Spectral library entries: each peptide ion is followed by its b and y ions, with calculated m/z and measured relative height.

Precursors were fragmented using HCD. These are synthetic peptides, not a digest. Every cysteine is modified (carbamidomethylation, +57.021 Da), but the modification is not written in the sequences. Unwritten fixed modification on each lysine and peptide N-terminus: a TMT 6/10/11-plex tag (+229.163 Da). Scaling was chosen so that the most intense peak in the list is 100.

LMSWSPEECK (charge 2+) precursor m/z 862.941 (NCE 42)
343.254[100] (b1)
376.276[26] (y1)
474.295[53] (b2)
536.306[25] (y2)
561.327[47] (b3)
665.349[13] (y3)
747.406[9] (b4)
794.392[3] (y4)
834.438[9] (b5)
891.444[23] (y5)
978.476[10] (y6)
1060.533[1] (b7)
1164.556[2] (y7)
1189.576[1] (b8)
1251.588[2] (y8)

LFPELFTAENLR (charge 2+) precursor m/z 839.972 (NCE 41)
175.119[38] (y1)
288.203[9] (y2)
343.254[100] (b1)
402.246[22] (y3)
490.323[39] (b2)
531.289[4] (y4)
602.326[7] (y5)
703.373[7] (y6)
716.418[25] (b4)
829.502[17] (b5)
850.442[7] (y7)
963.526[12] (y8)
976.570[4] (b6)
1077.618[2] (b7)
1092.568[4] (y9)
1189.621[24] (y10)
1336.690[10] (y11)
1504.825[2] (b11)

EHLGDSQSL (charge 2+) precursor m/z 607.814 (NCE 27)
132.102[3] (y1)
219.134[17] (y2)
347.193[5] (y3)
391.206[13] (b5++)
434.225[10] (y4)
434.722[16] (b6++)
496.272[13] (b2)
498.751[78] (b7++)
542.267[100] (b8++)
609.356[18] (b3)
781.404[19] (b5)
868.436[14] (b6)
996.495[14] (b7)

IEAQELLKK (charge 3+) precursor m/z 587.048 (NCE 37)
343.254[44] (b1)
367.270[16] (y2++)
376.276[56] (y1)
423.812[16] (y3++)
472.297[58] (b2)
480.355[46] (y4++)
543.334[29] (b3)
544.876[16] (y5++)
608.905[22] (y6++)
644.424[67] (y7++)
671.393[28] (b4)
692.434[32] (b8++)
708.945[100] (y8++)
733.534[27] (y2)
800.435[49] (b5)
846.618[21] (y3)
913.519[27] (b6)
959.702[14] (y4)
1026.603[20] (b7)
1088.744[10] (y5)
1216.803[4] (y6)
1287.840[4] (y7)
1416.883[2] (y8)

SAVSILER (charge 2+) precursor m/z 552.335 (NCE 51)
175.119[100] (y1)
304.162[9] (y2)
317.202[35] (b1)
388.239[65] (b2)
417.246[5] (y3)
487.308[65] (b3)
574.340[92] (b4)
617.362[4] (y5)
687.424[7] (b5)
716.430[3] (y6)
787.467[2] (y7)

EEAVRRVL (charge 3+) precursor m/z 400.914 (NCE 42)
132.102[10] (y1)
231.170[7] (y2)
357.243[9] (y6++)
359.213[93] (b1)
387.271[12] (y3)
407.735[9] (b5++)
421.764[7] (y7++)
488.255[100] (b2)
559.292[39] (b3)
658.361[8] (b4)
814.462[2] (b5)

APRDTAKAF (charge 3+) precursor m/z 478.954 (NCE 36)
166.086[56] (y1)
237.123[22] (y2)
277.684[33] (b3++)
301.207[100] (b1)
335.198[100] (b4++)
385.722[11] (b5++)
421.240[11] (b6++)
441.250[11] (y6++)
567.827[94] (y8++)
594.381[100] (y3)
665.418[78] (y4)
669.388[22] (b4)
766.466[61] (y5)
770.436[6] (b5)
841.473[33] (b6)
881.493[50] (y6)

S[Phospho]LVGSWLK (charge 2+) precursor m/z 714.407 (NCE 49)
376.276[100] (y1)
397.169[23] (b1)
489.360[44] (y2)
675.439[13] (y3)
762.471[6] (y4)
819.493[17] (y5)
918.561[5] (y6)
1031.645[4] (y7)